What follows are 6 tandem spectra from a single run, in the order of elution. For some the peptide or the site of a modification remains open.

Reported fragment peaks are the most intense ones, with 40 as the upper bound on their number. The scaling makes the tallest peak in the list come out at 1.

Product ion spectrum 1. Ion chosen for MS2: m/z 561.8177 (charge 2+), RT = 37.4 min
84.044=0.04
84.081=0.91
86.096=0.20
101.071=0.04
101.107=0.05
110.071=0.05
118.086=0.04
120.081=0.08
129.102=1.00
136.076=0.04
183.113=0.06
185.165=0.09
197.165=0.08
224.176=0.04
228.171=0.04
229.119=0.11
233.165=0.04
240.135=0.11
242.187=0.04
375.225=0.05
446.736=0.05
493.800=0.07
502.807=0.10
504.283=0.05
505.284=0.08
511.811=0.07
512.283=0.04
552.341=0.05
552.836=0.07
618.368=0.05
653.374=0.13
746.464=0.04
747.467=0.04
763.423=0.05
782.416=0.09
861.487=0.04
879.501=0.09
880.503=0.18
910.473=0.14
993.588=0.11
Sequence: VLQEHRVEL (confidence 0.95)
Peak assignments: 84.044 immonium E-H2O | 86.096 immonium L/I | 101.071 immonium Q | 110.071 immonium H | 185.165 a2+ | 446.736 y7-H2O++ | 512.283 y8++ | 653.374 y5+ | 763.423 b6+ | 782.416 y6+ | 910.473 y7+

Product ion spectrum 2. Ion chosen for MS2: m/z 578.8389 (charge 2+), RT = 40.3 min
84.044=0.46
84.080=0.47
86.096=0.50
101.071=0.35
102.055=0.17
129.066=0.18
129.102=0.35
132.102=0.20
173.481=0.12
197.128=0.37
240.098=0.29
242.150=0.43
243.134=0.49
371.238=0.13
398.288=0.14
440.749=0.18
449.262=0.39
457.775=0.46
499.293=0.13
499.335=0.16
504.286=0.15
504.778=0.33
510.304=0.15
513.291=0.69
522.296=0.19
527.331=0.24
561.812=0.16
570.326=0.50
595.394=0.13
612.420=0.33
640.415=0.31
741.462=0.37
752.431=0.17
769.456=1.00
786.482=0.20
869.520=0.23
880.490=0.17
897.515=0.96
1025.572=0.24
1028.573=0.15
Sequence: KLREIEQQI (confidence 0.98)
Peak assignments: 84.044 immonium E-H2O | 84.080 immonium K-NH3 | 86.096 immonium L/I | 101.071 immonium Q | 102.055 immonium E | 132.102 y1+ | 242.150 y2-H2O+ | 243.134 y2-NH3+ | 398.288 b3+ | 440.749 b7-NH3++ | 449.262 b7++ | 499.335 a4+ | 504.286 b8-H2O++ | 504.778 b8-NH3++ | 510.304 b4-NH3+ | 513.291 b8++ | 527.331 b4+ | 570.326 precursor-NH3++ | 612.420 a5+ | 640.415 b5+ | 741.462 a6+ | 752.431 b6-NH3+ | 769.456 b6+ | 869.520 a7+ | 880.490 b7-NH3+ | 897.515 b7+ | 1025.572 b8+ | 1028.573 y8+

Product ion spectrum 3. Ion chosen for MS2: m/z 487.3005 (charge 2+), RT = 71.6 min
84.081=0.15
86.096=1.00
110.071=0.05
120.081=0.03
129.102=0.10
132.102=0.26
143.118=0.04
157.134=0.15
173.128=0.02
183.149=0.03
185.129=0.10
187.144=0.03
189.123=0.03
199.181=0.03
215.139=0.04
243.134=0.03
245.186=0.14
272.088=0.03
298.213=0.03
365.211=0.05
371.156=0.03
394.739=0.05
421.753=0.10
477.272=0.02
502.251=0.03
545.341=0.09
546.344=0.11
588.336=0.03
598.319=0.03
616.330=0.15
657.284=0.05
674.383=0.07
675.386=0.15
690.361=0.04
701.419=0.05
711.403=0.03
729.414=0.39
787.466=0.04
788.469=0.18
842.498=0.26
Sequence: KLGTSELLL (confidence 0.65) or KVSDSVLLL (confidence 0.15)
Peak assignments for the leading candidate: 84.081 immonium K-NH3 | 86.096 immonium L/I | 132.102 y1+ | 215.139 int(EL-CO) | 243.134 int(EL) | 245.186 y2+ | 365.211 b7++ | 421.753 b8++ | 588.336 a6+ | 598.319 b6-H2O+ | 616.330 b6+ | 675.386 y6+ | 701.419 a7+ | 711.403 b7-H2O+ | 729.414 b7+ | 842.498 b8+

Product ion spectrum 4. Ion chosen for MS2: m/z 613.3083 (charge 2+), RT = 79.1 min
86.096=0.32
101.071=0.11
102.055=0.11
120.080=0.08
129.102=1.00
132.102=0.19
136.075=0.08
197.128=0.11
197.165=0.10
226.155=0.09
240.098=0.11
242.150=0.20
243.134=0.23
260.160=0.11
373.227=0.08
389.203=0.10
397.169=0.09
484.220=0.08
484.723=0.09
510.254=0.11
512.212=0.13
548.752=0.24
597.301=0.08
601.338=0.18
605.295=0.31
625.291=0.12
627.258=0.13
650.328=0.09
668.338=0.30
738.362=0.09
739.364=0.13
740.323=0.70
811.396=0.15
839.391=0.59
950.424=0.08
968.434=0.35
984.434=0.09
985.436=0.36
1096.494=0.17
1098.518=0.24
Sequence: unknown

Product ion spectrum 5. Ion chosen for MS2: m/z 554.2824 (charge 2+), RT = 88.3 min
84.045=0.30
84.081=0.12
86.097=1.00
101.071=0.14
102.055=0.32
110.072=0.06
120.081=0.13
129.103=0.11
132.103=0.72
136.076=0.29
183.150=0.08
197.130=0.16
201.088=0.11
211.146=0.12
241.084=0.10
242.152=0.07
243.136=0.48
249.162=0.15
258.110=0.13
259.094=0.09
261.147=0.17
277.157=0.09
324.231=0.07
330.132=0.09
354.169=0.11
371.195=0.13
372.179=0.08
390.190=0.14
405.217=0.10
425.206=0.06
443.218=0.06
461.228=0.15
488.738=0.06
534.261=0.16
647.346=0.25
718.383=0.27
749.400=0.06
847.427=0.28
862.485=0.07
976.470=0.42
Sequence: YLQELAEEL (confidence 0.99)
Peak assignments: 84.045 immonium E-H2O | 86.097 immonium L/I | 101.071 immonium Q | 102.055 immonium E | 132.103 y1+ | 136.076 immonium Y | 201.088 int(AE) | 241.084 int(EE-H2O) | 242.152 int(LQ) | 243.136 y2-H2O+ | 249.162 a2+ | 258.110 int(QE) | 259.094 int(EE) | 261.147 y2+ | 277.157 b2+ | 330.132 int(AEE) | 371.195 int(LQE) | 372.179 y3-H2O+ | 390.190 y3+ | 405.217 b3+ | 443.218 y4-H2O+ | 461.228 y4+ | 534.261 b4+ | 647.346 b5+ | 718.383 b6+ | 847.427 b7+ | 976.470 b8+

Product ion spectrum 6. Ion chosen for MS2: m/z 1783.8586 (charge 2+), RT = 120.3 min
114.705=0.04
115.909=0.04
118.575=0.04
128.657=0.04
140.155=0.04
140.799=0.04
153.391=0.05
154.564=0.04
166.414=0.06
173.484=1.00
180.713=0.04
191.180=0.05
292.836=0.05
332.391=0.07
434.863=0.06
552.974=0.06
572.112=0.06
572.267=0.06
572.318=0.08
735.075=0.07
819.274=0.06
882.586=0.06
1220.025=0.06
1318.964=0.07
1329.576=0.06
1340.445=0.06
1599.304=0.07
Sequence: no reliable match

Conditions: The origin of the sample is Homo sapiens. Conditions of this sample: run type: fraction series; strain: SK-N-MC expressing HLA-A*02:01; material: cells; health: Ewing sarcoma; treatment: interferon gamma; dose: 100 IU/mL; time: 24 h; extract: HLA class I peptides (bb7.2 immunoprecipitation); fraction: 6. Protease digestion: not performed. Note that the data were acquired on Orbitrap Fusion with HCD fragmentation.